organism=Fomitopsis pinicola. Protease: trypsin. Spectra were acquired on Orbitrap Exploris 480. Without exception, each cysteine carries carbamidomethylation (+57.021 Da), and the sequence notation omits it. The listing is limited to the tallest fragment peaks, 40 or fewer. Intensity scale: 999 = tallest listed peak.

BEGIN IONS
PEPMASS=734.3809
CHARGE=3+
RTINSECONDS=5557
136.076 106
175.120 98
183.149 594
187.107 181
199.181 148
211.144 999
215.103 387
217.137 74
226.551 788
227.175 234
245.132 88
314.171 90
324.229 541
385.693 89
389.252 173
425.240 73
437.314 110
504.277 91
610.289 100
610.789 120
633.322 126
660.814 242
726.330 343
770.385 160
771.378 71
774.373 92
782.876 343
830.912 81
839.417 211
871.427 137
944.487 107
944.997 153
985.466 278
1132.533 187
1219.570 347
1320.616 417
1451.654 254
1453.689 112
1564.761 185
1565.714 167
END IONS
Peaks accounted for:
175.120  y1+
183.149  int. PL-CO
187.107  a2+
199.181  int. LI-CO
211.144  int. PL
215.103  b2+
217.137  int. LM-CO
227.175  int. LI
245.132  int. LM
314.171  b3+
324.229  int. PLI
385.693  y6++
389.252  y3+
425.240  int. DVPL
437.314  int. PLIL
504.277  y4+
610.289  y10++
610.789  y10++ iso1
633.322  y5+
660.814  y11++
726.330  y12++
770.385  y6+
774.373  y13-NH3++
782.876  y13++
830.912  y14-NH3++
839.417  y14++
871.427  y7+
944.487  y16++
985.466  y8+
1132.533  y9+
1219.570  y10+
1320.616  y11+
1451.654  y12+
1564.761  y13+
Proposed sequence: VDVPLILMTSFNTHEDTLR
ID confidence: confident, 99%
Formula: C97H157N25O31S; Calculated monoisotopic mass: 2200.1198 Da; Error: +0.5 ppm; Order not shown by the fragments: V1-D2, P4-L5, T17-L18